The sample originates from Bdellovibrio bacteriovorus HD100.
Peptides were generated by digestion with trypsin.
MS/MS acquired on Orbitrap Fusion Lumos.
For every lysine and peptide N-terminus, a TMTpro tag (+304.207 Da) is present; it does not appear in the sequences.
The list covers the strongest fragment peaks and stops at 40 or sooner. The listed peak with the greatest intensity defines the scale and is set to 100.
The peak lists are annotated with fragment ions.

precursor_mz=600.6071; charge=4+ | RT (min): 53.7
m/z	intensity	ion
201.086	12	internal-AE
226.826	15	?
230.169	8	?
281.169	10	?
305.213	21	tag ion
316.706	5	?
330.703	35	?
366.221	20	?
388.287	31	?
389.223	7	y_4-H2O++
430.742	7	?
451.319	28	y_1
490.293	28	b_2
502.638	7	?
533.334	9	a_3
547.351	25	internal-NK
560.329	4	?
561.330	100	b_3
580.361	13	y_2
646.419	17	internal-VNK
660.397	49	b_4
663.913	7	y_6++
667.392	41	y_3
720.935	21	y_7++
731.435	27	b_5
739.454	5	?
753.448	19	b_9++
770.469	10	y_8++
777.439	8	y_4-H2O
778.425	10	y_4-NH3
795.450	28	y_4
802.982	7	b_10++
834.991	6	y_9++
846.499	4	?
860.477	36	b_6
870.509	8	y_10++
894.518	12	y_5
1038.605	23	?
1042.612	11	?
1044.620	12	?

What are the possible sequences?
1) GQAVAEVNKVQSEK [high, 99%]

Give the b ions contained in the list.
b2, b3, b4, b5, b6, b9 and b10.

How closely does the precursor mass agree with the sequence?
Using the theoretical m/z of 600.6073, one obtains an error of -0.4 ppm.